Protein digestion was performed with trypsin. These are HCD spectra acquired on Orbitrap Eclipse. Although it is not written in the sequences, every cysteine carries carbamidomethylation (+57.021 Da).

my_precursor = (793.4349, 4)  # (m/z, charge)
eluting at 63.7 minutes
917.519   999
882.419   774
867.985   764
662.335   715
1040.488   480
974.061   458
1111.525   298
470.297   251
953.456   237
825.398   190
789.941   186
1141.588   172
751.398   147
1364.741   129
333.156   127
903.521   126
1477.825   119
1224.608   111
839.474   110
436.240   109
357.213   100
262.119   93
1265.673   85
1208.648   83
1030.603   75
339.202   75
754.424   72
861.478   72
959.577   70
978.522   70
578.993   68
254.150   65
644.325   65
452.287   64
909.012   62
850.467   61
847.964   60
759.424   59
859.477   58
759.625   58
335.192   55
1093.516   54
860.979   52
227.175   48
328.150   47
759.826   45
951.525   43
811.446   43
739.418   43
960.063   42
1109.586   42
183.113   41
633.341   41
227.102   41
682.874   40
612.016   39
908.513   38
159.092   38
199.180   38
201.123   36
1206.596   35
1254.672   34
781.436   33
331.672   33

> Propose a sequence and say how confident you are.
1) LDKIPLQWRNGVSAVGVILASAGYPETSTK 99%

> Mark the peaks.
| m/z | ion |
|---|---|
| 917.519 | b(17)++ |
| 882.419 | y(8) |
| 867.985 | b(16)++ |
| 662.335 | y(6) |
| 1040.488 | y(10) |
| 974.061 | b(18)++ |
| 1111.525 | y(11) |
| 470.297 | b(4) |
| 953.456 | y(9) |
| 825.398 | y(7) |
| 789.941 | b(14)++ |
| 1224.608 | y(12) |
| 839.474 | b(15)++ |
| 436.240 | y(4) |
| 357.213 | b(3) |
| 1030.603 | b(19)++ |
| 339.202 | b(3)-H2O |
| 754.424 | b(13)++ |
| 578.993 | b(16)+++ |
| 644.325 | y(6)-H2O |
| 452.287 | b(4)-H2O |
| 909.012 | b(17)-NH3++ |
| 859.477 | b(16)-NH3++ |
| 335.192 | y(3) |
| 1093.516 | y(11)-H2O |
| 227.175 | IL internal |
| 328.150 | PET internal |
| 227.102 | PE internal |
| 612.016 | b(17)+++ |
| 908.513 | b(17)-H2O++ |
| 199.180 | IL-CO internal |
| 201.123 | a(2) |
| 1206.596 | y(12)-H2O |
| 331.672 | y(6)++ |

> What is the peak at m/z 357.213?
m/z 357.213 is labelled b(3), which refers to the first 3 residues (LDK), charge 1+.

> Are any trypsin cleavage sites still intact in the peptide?
2, C-terminal to K3 and R9.

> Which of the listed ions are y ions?
y3, y4, y6, y7, y8, y9, y10, y11 and y12.

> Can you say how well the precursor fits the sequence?
The calculated m/z is 793.4357, so the error is -1.0 ppm.